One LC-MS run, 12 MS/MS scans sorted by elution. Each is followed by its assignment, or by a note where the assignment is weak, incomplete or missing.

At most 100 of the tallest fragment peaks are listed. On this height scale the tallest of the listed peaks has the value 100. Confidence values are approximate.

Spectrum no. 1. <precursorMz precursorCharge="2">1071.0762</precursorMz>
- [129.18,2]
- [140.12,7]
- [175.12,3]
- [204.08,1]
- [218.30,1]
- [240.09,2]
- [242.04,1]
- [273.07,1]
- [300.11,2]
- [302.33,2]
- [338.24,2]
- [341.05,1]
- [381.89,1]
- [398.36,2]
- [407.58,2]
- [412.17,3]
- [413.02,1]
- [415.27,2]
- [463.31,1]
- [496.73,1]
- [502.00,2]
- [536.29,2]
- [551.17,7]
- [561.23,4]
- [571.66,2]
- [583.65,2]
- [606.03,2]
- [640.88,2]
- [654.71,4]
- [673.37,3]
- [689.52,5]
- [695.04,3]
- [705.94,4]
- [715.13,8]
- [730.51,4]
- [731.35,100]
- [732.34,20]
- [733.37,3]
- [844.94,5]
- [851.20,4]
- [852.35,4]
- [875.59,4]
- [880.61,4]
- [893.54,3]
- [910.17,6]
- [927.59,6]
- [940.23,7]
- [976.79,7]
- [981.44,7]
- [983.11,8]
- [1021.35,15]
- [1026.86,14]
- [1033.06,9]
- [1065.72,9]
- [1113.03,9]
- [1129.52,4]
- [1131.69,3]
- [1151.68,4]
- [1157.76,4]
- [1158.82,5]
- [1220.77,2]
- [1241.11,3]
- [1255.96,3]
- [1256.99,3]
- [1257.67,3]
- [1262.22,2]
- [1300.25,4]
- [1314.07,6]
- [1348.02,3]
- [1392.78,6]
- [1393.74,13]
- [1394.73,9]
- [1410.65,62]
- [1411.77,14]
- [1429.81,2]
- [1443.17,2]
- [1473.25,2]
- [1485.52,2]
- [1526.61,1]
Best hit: KLPYLPELGWGRHQQYR
Confidence in the match: 0.50
Ions assigned: y1 175.12, y2 338.24, y5 731.35, y11 1429.81, b12 1410.65, y7-NH3 927.59, b12-H2O 1392.78, b12-NH3 1393.74, y5 isotope 732.34, b12-NH3 isotope 1394.73, b12 isotope 1411.77

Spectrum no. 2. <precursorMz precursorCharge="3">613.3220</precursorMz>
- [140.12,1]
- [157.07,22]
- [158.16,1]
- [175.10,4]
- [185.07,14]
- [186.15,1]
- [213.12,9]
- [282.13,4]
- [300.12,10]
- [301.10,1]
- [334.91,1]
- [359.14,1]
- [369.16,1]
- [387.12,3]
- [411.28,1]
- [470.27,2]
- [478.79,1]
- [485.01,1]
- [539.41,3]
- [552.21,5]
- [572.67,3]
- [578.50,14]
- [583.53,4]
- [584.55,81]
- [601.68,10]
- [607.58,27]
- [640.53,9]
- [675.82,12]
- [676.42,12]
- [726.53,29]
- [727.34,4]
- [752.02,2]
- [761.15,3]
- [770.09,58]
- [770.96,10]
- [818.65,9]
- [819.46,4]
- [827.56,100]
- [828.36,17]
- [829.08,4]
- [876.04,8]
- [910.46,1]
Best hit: SPDSTANVRIEEKHVR
Confidence in the match: 0.99
Ions assigned: y1 175.10, y4 539.41, y9 2+ 583.53, y10 2+ 640.53, y11 2+ 675.82, y12 2+ 726.53, y13 2+ 770.09, y14 2+ 827.56, y14 3+ 552.21, y15 2+ 876.04, y15 3+ 584.55, b2 185.07, b3 300.12, b4 387.12, y13-H2O 2+ 761.15, y14-H2O 2+ 818.65, y15-H2O 3+ 578.50, b3-H2O 282.13, a2 or y1-H2O 157.07, parent-H2O 3+ 607.58

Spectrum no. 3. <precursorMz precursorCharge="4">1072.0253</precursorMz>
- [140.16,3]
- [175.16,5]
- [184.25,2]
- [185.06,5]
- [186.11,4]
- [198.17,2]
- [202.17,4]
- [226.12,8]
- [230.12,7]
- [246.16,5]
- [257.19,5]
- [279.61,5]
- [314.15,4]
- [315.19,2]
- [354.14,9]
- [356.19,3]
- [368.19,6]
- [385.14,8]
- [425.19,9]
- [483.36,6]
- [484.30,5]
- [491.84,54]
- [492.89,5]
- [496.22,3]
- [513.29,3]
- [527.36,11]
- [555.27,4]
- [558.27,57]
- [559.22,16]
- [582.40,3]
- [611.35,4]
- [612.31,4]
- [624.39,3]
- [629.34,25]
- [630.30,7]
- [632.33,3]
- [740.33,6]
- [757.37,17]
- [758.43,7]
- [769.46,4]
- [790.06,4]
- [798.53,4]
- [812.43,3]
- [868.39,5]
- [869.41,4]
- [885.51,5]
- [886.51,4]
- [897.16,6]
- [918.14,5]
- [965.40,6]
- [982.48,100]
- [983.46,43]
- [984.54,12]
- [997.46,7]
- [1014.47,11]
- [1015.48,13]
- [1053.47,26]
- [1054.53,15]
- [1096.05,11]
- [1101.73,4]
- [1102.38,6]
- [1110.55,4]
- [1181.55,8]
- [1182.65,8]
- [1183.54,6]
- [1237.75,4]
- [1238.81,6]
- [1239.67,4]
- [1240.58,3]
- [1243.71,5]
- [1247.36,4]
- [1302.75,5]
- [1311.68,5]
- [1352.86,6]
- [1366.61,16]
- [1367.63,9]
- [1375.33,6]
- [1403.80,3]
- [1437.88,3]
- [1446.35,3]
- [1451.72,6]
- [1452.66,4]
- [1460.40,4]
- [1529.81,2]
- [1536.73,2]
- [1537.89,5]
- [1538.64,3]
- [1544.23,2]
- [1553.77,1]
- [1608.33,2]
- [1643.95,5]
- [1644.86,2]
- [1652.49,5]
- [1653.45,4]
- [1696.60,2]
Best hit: QTPSGTASRQPQTQQQQQQQQQQQGLGQQAPQQAPSQAR
Confidence in the match: 0.99
Ions assigned: y1 175.16, y2 246.16, y5 558.27, y5 2+ 279.61, y6 629.34, y7 757.37, y8 885.51, y9 982.48, y9 2+ 491.84, y10 1053.47, y10 2+ 527.36, y11 1181.55, y13 1366.61, y15 1536.73, b2 230.12, b10 1014.47, b24 2+ 1375.33, b25 2+ 1403.80, b26 2+ 1460.40, b30 2+ 1652.49, y3-H2O 356.19, y6-H2O 611.35, b6-NH3 555.27, b10-NH3 997.46, a2 202.17, y5 isotope 559.22, y6 isotope 630.30, y7 isotope 758.43, y9 isotope 983.46, y10 isotope 1054.53, y11 isotope 1182.65, y13 isotope 1367.63

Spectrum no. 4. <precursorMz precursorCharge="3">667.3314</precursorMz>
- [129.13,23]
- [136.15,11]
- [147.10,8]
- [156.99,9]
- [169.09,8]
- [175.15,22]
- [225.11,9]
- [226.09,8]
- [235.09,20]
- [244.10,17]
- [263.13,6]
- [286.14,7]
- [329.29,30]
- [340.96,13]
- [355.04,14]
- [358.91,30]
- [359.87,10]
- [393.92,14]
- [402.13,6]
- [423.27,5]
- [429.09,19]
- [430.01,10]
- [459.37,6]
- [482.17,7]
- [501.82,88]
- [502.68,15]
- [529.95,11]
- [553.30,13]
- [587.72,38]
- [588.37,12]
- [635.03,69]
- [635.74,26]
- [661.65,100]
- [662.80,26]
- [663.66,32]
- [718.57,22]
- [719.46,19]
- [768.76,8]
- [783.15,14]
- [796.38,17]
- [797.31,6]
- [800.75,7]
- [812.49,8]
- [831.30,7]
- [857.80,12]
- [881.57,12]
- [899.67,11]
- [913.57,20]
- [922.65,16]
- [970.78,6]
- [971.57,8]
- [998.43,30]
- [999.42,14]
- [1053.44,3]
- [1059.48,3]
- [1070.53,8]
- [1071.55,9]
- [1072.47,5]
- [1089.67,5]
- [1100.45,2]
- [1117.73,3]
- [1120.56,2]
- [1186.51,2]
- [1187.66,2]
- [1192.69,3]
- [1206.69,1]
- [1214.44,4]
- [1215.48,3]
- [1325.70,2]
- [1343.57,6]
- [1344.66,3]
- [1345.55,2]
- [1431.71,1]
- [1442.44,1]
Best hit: REGPIGGESDSEEVRNIR
Confidence in the match: 0.99
Ions assigned: y1 175.15, y3 402.13, y5 2+ 329.29, y6 2+ 393.92, y8 2+ 501.82, y9 1117.73, y16 2+ 857.80, y17 2+ 922.65, b2 286.14, b5 553.30, b8 796.38, b10 998.43, b12 1214.44, b13 1343.57, y1-H2O 156.99, y9-NH3 1100.45, b4-NH3 423.27, a1 129.13, b13-H2O 2+ or b13-NH3 2+ 663.66, b17 2+ or y17-H2O 2+ 913.57, parent-H2O 3+ 661.65, b8 isotope 797.31, b10 isotope 999.42, b12 isotope 1215.48, b13 isotope 1344.66

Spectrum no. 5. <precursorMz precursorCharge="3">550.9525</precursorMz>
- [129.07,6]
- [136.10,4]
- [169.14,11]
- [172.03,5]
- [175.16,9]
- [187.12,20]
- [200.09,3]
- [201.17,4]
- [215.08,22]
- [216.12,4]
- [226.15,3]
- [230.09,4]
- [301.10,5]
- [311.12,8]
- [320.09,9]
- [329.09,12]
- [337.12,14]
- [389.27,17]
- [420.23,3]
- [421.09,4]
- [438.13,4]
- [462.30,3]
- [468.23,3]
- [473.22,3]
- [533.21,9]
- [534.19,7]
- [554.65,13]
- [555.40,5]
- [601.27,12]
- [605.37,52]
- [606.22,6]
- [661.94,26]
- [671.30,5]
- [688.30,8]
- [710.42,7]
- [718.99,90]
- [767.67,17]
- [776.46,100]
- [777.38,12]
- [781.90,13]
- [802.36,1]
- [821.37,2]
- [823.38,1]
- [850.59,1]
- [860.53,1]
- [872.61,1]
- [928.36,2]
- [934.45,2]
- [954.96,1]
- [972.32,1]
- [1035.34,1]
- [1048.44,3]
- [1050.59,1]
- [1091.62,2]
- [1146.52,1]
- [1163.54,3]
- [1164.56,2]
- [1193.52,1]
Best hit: VDNLTYRTSPDTLR
Confidence in the match: 0.99
Ions assigned: y1 175.16, y3 389.27, y5 601.27, y9 2+ 554.65, y10 2+ 605.37, y11 2+ 661.94, y12 2+ 718.99, y13 2+ 776.46, b2 215.08, b3 329.09, y6-NH3 671.30, b3-H2O 311.12, a2 187.12, y13-H2O 2+ or y13-NH3 2+ 767.67, imm Y 136.10

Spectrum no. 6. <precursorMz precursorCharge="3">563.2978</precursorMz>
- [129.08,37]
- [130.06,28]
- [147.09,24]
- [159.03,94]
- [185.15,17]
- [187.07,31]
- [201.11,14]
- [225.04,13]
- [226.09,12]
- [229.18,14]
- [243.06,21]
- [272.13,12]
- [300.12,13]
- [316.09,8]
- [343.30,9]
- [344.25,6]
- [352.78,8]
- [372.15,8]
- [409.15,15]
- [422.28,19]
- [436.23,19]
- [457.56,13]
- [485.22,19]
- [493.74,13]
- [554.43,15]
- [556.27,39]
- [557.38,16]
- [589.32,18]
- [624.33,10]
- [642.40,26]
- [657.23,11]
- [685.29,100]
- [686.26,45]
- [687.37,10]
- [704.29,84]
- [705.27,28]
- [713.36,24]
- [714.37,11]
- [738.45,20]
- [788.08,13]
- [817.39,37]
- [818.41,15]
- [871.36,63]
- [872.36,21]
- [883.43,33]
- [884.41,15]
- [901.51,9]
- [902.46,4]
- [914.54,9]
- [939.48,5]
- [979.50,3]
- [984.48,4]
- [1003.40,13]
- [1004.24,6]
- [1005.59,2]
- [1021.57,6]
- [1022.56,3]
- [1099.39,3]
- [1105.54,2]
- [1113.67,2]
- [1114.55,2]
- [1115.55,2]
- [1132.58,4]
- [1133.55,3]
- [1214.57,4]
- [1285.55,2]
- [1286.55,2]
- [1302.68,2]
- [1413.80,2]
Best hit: SRQLAEWLDDAKQK
Confidence in the match: 0.99
Ions assigned: y1 147.09, y5 589.32, y6 704.29, y6 2+ 352.78, y7 817.39, y7 2+ 409.15, y8 1003.40, y9 1132.58, b3 372.15, b3 2+ 187.07, b4 485.22, b4 2+ 243.06, b5 556.27, b6 685.29, b6 2+ 343.30, b7 871.36, b7 2+ 436.23, b8 984.48, b9 1099.39, b10 1214.57, b11 1285.55, b12 1413.80, y1-H2O 129.08, y9-H2O 1114.55, y8-NH3 2+ or y8-H2O 2+ 493.74, imm W 159.03, b5 isotope 557.38, b6 isotope 686.26, y6 isotope 705.27, y7 isotope 818.41, b7 isotope 872.36, y8 isotope 1004.24, y9-H2O isotope 1115.55, y9 isotope 1133.55

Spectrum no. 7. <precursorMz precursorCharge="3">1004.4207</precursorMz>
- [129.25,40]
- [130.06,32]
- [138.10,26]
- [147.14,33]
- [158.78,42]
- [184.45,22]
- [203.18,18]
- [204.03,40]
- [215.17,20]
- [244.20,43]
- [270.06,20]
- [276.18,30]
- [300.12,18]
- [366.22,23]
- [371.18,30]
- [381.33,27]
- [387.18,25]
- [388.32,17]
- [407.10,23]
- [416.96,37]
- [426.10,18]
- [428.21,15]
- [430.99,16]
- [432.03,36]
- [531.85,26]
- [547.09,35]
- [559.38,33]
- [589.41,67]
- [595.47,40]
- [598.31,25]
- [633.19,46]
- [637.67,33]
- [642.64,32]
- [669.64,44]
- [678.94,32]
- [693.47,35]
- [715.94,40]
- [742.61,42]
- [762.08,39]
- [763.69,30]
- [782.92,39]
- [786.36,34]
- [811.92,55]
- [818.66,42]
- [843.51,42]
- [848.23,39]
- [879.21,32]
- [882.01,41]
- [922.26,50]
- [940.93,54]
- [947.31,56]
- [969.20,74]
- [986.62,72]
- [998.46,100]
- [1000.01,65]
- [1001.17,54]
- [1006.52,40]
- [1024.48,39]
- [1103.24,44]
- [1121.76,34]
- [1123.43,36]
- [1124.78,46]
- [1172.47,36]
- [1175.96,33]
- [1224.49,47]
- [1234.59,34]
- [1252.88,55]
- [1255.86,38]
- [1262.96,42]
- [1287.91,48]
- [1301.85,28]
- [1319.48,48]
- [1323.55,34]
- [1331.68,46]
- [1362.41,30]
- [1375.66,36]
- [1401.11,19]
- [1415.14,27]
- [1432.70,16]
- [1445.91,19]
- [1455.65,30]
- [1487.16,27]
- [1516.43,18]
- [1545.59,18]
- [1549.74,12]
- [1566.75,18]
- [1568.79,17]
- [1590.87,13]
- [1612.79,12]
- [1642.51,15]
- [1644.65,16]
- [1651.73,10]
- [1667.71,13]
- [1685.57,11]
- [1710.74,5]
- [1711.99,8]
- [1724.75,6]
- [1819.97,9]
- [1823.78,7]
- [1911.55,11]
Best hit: WTHDKYQGDGIVEDDEETMENNEEK
Confidence in the match: 0.99
Ions assigned: y1 147.14, y2 276.18, y3 2+ 203.18, y5 633.19, y9 1123.43, y14 1710.74, y15 1823.78, y16 2+ 940.93, y20 2+ 1172.47, y23 2+ 1362.41, b14 1644.65, y3-H2O 387.18, b2-H2O 270.06, b3-H2O 407.10

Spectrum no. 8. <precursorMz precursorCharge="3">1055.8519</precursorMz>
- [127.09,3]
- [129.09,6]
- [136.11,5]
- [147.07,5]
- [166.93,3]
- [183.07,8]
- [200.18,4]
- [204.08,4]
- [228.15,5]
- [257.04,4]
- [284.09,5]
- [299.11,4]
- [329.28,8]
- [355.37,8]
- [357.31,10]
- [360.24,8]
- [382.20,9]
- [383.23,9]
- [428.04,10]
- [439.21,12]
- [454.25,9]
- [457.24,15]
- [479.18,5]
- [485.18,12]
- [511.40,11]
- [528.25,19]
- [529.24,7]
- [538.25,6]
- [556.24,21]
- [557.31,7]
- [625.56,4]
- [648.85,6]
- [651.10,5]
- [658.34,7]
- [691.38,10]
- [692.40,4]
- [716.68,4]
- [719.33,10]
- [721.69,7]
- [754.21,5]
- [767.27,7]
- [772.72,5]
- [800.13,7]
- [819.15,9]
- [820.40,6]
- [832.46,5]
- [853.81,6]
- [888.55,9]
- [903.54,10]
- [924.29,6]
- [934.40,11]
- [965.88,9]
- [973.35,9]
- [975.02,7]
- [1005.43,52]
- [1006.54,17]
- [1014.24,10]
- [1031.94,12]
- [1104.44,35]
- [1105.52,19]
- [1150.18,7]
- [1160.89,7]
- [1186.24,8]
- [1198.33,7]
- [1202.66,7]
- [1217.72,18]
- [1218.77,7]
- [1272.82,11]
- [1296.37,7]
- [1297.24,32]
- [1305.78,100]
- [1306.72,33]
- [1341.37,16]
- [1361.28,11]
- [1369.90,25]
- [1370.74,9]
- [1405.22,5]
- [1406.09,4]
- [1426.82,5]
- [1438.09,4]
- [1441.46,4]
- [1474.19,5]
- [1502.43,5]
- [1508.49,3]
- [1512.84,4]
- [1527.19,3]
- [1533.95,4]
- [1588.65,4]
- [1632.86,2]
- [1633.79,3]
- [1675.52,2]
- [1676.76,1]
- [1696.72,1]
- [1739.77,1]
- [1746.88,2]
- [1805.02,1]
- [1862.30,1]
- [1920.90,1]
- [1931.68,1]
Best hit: AGVEAGAPPGRAPDQEETNTLVANTSNSNGLK
Confidence in the match: 0.99
Ions assigned: y1 147.07, y7 719.33, y7 2+ 360.24, y8 820.40, y9 934.40, y10 1005.43, y11 1104.44, y12 1217.72, y15 2+ 767.27, y25 2+ 1305.78, y26 2+ 1341.37, y27 2+ 1369.90, y28 2+ 1405.22, b3 228.15, b4 357.31, b5 428.04, b6 485.18, b7 556.24, b17 1632.86, b20 2+ 975.02, b21 2+ 1031.94, y3-H2O 299.11, b7-H2O 538.25, b20-H2O 2+ 965.88, a3 200.18, a6 457.24, a7 528.25, b7 isotope 557.31, y11 isotope 1105.52, y12 isotope 1218.77

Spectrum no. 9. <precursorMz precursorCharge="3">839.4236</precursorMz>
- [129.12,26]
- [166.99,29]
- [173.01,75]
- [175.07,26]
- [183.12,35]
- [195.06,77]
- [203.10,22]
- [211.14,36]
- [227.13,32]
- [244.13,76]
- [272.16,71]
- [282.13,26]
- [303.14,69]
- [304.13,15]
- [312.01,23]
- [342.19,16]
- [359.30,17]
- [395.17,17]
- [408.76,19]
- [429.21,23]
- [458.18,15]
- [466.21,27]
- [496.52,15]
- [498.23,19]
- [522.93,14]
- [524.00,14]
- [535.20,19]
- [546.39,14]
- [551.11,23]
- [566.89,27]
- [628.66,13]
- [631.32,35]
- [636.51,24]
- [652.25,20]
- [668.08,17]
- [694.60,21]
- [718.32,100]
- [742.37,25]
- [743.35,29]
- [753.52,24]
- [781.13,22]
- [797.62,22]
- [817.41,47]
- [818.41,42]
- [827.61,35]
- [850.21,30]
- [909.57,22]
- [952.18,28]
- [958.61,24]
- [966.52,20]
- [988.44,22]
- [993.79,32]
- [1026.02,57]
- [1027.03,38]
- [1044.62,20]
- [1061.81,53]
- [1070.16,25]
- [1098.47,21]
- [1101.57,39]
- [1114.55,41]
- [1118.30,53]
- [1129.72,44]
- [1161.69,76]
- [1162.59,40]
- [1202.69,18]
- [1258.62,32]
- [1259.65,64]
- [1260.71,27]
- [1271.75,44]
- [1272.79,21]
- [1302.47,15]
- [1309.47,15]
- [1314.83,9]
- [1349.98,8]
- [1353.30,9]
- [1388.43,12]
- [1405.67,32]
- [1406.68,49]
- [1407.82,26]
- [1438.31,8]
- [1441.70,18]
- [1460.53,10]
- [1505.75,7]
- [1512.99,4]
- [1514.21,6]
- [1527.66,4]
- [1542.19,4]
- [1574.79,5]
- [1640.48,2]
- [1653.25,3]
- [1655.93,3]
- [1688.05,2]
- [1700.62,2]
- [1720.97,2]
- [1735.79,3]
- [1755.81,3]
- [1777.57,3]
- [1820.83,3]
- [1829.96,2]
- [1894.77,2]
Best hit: GHSLAGEEFM(ox)GLGLGNLVSGGVDKR
Confidence in the match: 0.99
Ions assigned: y1 175.07, y2 303.14, y6 631.32, y7 718.32, y8 817.41, y10 1044.62, y10 2+ 522.93, y11 1101.57, y13 1271.75, y13 2+ 636.51, y15 1441.70, y17 1735.79, y20 2+ 1026.02, y21 2+ 1061.81, y22 2+ 1118.30, y23 2+ 1161.69, b2 195.06, b3 282.13, b4 395.17, b5 466.21, b7 652.25, b11 2+ 566.89, b13 1302.47, b17 2+ 850.21, y19-H2O 2+ 988.44, b23-H2O 2+ 1098.47, a2 166.99, y13 isotope 1272.79

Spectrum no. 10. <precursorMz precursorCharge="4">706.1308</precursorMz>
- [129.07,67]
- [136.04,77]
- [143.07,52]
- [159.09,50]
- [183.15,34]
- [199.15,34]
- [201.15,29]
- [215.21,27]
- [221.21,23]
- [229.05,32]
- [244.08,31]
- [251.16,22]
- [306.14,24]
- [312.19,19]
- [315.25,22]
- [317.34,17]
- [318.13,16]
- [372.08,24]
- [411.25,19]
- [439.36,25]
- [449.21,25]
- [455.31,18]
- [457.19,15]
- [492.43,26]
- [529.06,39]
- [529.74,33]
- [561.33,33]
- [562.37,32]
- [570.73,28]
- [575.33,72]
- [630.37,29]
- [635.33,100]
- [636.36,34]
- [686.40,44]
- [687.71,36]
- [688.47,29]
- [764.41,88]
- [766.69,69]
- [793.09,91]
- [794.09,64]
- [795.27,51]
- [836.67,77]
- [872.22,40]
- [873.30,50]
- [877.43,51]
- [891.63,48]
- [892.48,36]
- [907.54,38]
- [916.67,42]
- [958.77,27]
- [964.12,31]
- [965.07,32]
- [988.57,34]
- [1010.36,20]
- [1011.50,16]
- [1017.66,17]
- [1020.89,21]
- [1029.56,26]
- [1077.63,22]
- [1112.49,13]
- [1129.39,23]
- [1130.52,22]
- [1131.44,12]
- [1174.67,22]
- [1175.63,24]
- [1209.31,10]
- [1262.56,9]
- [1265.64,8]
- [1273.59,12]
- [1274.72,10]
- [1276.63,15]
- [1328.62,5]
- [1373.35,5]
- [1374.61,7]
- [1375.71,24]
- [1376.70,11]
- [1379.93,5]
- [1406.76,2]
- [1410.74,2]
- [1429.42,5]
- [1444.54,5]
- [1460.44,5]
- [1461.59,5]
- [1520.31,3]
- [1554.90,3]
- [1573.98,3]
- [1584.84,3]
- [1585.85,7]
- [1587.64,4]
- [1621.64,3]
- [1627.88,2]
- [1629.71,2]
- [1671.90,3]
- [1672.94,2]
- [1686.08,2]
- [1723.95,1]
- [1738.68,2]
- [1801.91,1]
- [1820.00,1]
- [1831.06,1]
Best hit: NNPVHLITEEDLKQISILESVNTSK
Confidence in the match: 0.99
Ions assigned: y4 449.21, y6 635.33, y7 764.41, y8 877.43, y8 2+ 439.36, y10 1077.63, y18 2+ 1017.66, b2 229.05, b11 1262.56, b12 1375.71, b15 2+ 873.30, b16 2+ 916.67, b18 2+ 1029.56, y1-H2O 129.07, b16-H2O 2+ 907.54, b17-H2O 2+ 964.12, a2 201.15, y6 isotope 636.36, b12 isotope 1376.70

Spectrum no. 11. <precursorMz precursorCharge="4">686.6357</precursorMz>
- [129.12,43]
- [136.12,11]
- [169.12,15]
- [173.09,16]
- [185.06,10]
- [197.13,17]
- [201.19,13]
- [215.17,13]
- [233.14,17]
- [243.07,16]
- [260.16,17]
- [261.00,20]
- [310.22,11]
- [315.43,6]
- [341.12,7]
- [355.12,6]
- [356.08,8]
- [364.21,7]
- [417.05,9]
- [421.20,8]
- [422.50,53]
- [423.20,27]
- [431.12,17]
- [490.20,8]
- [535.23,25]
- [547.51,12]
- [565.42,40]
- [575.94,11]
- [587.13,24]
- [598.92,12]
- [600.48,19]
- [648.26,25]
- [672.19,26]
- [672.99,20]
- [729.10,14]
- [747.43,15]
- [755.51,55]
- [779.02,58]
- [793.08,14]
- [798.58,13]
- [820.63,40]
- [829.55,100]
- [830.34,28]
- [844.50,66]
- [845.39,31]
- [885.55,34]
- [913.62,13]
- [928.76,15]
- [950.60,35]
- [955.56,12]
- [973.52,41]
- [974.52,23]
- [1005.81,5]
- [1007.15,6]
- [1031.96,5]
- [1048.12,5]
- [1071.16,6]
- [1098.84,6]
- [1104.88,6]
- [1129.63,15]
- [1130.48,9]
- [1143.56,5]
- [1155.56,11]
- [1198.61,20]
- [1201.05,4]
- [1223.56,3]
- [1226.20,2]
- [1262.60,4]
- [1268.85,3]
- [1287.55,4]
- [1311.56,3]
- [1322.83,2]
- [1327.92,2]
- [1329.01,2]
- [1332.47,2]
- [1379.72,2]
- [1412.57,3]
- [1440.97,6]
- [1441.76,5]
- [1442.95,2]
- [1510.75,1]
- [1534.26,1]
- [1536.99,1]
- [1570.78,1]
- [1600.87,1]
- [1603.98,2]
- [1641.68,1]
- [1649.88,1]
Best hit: LSMKPEPLFRSVGNTIEPVILFQK
Confidence in the match: 0.99
Ions assigned: y4 535.23, y5 648.26, y6 747.43, y7 844.50, y8 973.52, b2 201.19, b10 2+ 600.48, b14 2+ 779.02, b15 2+ 829.55, b17 2+ 950.60, b20 2+ 1104.88, y1-H2O 129.12, y8-H2O 955.56, b15-H2O 2+ 820.63, b22-H2O 2+ 1226.20, a2 173.09, y3 or y7 2+ 422.50, y7 isotope 845.39, y8 isotope 974.52

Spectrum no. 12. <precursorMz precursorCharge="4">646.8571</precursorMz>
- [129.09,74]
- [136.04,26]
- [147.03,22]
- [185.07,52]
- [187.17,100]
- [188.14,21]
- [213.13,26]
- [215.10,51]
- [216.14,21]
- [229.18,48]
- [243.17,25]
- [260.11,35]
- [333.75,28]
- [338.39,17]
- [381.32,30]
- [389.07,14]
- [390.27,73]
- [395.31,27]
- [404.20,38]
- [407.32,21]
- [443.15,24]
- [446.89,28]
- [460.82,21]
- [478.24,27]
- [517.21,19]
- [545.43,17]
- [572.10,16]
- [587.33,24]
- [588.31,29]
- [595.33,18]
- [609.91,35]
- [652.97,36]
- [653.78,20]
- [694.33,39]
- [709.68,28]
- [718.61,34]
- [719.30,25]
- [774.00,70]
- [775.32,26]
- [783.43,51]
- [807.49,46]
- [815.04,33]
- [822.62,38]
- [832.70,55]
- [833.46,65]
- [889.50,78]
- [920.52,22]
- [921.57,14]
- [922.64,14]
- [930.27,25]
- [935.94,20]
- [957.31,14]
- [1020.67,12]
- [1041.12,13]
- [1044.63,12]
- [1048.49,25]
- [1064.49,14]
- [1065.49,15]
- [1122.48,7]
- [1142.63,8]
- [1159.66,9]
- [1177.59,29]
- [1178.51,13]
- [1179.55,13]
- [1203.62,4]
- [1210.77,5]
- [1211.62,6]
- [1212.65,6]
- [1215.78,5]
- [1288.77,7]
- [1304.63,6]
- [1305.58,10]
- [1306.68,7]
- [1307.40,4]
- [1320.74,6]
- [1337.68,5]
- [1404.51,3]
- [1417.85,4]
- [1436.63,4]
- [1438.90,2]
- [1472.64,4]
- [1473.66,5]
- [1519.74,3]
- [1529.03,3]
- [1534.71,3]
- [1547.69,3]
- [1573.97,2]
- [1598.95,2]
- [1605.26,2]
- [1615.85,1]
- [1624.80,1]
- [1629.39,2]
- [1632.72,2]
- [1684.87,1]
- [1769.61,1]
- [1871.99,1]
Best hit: HKELSVLLVEMKEAQEEIAFLK
Confidence in the match: 0.99
Ions assigned: y1 147.03, y2 260.11, y3 407.32, y4 478.24, y9 1048.49, y10 1177.59, y11 1305.58, y12 1436.63, y12 2+ 718.61, y13 2+ 783.43, y14 2+ 832.70, y15 2+ 889.50, y20 3+ 774.00, b3 395.31, b5 595.33, b6 694.33, b7 807.49, b7 2+ 404.20, b8 920.52, b8 2+ 460.82, y1-H2O 129.09, y2-NH3 243.17, y10-H2O 1159.66, y11-NH3 1288.77, y13-H2O 1547.69, b13-NH3 1519.74, b21-H2O 2+ 1210.77, b8 isotope 921.57, y10 isotope 1178.51, y11 isotope 1306.68

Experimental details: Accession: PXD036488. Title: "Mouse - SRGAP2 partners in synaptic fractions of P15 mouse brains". Derived from Mus musculus. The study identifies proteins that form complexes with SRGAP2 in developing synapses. Proteins were digested with trypsin. The spectra come from Orbitrap Fusion, and fragmentation was by HCD. Fragment m/z values are accurate only to about 0.5.